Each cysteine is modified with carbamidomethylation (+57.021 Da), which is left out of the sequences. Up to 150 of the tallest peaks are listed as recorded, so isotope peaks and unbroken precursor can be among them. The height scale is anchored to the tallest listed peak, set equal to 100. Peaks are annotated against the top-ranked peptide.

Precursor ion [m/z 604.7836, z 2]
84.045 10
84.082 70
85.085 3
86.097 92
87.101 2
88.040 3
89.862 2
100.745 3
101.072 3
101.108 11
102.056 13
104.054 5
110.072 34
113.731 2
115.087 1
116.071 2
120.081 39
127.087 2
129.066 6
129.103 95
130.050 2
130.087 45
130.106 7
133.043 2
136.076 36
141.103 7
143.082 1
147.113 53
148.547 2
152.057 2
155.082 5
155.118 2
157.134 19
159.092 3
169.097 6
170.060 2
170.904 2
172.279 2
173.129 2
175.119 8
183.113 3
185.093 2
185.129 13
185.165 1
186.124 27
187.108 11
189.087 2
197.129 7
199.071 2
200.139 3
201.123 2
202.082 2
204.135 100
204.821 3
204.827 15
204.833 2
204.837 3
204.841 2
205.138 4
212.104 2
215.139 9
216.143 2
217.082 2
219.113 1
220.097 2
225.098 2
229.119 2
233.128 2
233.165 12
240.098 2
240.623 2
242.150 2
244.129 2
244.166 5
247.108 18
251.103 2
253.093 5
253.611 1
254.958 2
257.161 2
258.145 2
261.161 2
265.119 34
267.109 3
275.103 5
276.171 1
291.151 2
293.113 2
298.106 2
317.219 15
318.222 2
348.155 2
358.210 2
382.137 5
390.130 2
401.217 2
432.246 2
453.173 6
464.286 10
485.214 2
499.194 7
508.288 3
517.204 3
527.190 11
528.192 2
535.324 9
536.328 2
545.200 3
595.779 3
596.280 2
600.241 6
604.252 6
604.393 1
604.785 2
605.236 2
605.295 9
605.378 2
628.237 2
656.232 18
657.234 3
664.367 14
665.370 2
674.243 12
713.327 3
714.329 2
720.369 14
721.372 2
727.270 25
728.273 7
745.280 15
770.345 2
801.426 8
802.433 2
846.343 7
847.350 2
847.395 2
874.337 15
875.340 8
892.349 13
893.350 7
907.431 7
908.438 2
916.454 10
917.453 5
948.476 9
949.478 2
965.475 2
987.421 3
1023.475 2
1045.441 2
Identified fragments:
147.11 y(1) +K
204.14 y(2) +G
317.22 y(3) +L
464.29 y(4) +F
535.32 y(5) +A
664.37 y(6) +E
801.43 y(7) +H
401.22 y(7)++
916.45 y(8) +D
293.11 b(2) +EY
545.20 b(4) +DH
674.24 b(5) +E
745.28 b(6) +A
892.35 b(7) +F
129.10 y(1)-H2O
130.09 y(1)-NH3
186.12 y(2)-H2O
187.11 y(2)-NH3
275.10 b(2)-H2O
390.13 b(3)-H2O
527.19 b(4)-H2O
656.23 b(5)-H2O
727.27 b(6)-H2O
874.34 b(7)-H2O
987.42 b(8)-H2O
102.06 a(1)
265.12 a(2)
517.20 a(4)
595.78 p-H2O++
604.79 p++
219.11 internal AF
225.10 internal DH-CO
233.17 internal FL-CO
253.09 internal DH
261.16 internal FL
267.11 internal HE
348.16 internal EAF
382.14 internal DHE
453.17 internal DHEA
485.21 internal HEAF
84.05 imm E-H2O
84.08 imm K-NH3
86.10 imm L/I
88.04 imm D
101.11 imm K
110.07 imm H
120.08 imm F
136.08 imm Y
85.09 imm K-NH3 isotope
87.10 imm L/I isotope
130.11 y(1)-H2O isotope
318.22 y(3) isotope
528.19 b(4)-H2O isotope
536.33 y(5) isotope
596.28 p-H2O++ isotope
657.23 b(5)-H2O isotope
665.37 y(6) isotope
728.27 b(6)-H2O isotope
802.43 y(7) isotope
875.34 b(7)-H2O isotope
893.35 b(7) isotope
917.45 y(8) isotope
Candidates:
1. EYDHEAFLGK (confident)
Mods: none
Elemental formula: C55H77N13O18
Precursor error: +1.4 ppm
Share of listed intensity explained: 75%
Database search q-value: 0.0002
Measured neutral mass: 1207.553 Da
Stretches of unproven order: E1-Y2

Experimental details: Protein digestion was performed with trypsin. MS instrument: Q Exactive.